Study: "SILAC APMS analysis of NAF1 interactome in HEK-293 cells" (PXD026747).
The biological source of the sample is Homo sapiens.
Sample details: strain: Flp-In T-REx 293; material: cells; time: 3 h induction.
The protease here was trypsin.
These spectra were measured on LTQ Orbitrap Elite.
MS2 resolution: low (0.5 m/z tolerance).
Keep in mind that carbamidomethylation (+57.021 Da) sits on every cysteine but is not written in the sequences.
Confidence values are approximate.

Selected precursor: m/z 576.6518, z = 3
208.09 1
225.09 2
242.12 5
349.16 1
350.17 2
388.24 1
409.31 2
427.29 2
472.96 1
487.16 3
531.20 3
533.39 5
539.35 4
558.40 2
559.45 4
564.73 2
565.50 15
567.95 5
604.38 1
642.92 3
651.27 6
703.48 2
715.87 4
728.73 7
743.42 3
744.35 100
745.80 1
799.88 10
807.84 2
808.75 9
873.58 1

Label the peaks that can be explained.
ion	m/z
y11^2	565.50
y13^2 +GL	651.27
y14^2 +E	715.87
y15^2 +G	744.35
y16^2 +Q	807.84
b2 +LQ	242.12
b13^2	642.92
y16-NH3^2	799.88

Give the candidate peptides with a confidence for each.
  LQGEGLSVAGIVCHVGK(+4) (confident)

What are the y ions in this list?
y11, y13, y14, y15 and y16.

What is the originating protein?
Dehydrogenase/reductase SDR family member 2, mitochondrial (DHRS2, Q13268), residues 80 to 96.